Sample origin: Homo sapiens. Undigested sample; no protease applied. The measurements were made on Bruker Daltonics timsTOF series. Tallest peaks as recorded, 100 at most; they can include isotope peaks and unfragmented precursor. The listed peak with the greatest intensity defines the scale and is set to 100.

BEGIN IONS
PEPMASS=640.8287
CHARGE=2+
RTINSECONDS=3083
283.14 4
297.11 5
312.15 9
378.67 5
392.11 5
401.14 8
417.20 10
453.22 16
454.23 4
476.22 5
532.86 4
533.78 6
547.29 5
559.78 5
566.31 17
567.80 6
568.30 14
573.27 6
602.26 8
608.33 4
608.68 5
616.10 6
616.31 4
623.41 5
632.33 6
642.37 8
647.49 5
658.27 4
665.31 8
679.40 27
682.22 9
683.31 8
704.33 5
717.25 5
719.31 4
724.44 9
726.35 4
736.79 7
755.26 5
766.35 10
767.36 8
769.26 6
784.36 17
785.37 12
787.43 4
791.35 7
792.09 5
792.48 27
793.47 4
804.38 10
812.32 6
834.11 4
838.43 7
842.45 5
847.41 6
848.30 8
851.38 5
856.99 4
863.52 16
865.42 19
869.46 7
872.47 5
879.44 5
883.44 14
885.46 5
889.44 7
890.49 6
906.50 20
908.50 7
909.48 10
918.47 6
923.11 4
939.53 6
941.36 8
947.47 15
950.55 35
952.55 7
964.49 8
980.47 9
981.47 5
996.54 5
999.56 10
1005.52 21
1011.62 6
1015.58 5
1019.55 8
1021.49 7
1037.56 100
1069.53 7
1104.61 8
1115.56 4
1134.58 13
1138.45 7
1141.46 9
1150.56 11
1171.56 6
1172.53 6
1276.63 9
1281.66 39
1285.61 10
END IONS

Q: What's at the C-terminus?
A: Phenylalanine, i.e. F.

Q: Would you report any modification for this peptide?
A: None to report.

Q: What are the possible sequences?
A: NESSALLIRMF (confident)

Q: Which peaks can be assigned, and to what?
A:
ion	m/z
b4-NH3	401.14
y3	453.22
y3 M+1	454.23
y4	566.31
b6	602.26
prec-NH3++	632.33
y5	679.40
y6	792.48
y6 M+1	793.47
y7	863.52
y8	950.55
y9-H2O	1019.55
y9	1037.56
b10	1115.56

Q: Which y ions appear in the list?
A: y3, y4, y5, y6, y7, y8 and y9.

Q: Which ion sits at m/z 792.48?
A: m/z: 792.48 | Ion: y6 | Description: the last 6 residues (LLIRMF), charge 1+